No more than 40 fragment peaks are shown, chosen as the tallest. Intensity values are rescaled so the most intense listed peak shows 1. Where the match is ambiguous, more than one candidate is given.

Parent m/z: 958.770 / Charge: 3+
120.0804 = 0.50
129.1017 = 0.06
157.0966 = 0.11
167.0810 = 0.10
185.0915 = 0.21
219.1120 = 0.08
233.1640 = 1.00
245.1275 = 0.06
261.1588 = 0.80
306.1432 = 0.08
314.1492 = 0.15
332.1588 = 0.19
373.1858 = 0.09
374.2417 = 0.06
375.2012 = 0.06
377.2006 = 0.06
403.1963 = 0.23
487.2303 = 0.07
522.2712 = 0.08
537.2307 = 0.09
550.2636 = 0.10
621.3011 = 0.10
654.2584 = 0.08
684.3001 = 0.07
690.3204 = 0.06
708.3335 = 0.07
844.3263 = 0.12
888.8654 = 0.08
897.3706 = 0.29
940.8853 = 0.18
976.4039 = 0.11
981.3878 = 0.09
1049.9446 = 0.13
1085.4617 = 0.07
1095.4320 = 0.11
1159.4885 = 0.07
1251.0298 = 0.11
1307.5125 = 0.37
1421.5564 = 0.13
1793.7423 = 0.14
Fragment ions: a2 233.1640, b2 261.1588, imm F 120.0804, y10 1307.5125, y14²⁺ 897.3706, internal-PSFA 403.1963, internal-PS 185.0915, internal-PSF 332.1588, y15²⁺ 940.8853, internal-PSF-H2O 314.1492, y14 1793.7423, y17²⁺ 1049.9446, y11 1421.5564, y6 844.3263, y16²⁺ 976.4039, y21²⁺ 1251.0298, y8 1095.4320, internal-PS-CO 157.0966, internal-PS-H2O 167.0810, internal-PSFAF 550.2636, internal-PSFAFA 621.3011, y7 981.3878, internal-PFQ 373.1858, y4 537.2307, internal-FA 219.1120, internal-SFA 306.1432, y14-NH3²⁺ 888.8654, y10²⁺ 654.2584, y18²⁺ 1085.4617, internal-PFQN 487.2303, y5 684.3001, b3 374.2417, internal-PF 245.1275, y3 377.2006, y1-H2O 129.1017
Leading candidate: FILPSFAFASPFQNPDNHC[Carbamidomethyl]FC[Carbamidomethyl]TEK (confidence 0.99)
Chemical formula: C132H184N32O37S2 | Calculated mass: 2873.2942 Da | Share of listed intensity explained: 95% | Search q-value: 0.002 | Measured neutral mass: 2873.288 Da

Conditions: The peptides result from digestion with trypsin. Instrument | Orbitrap Exploris 480.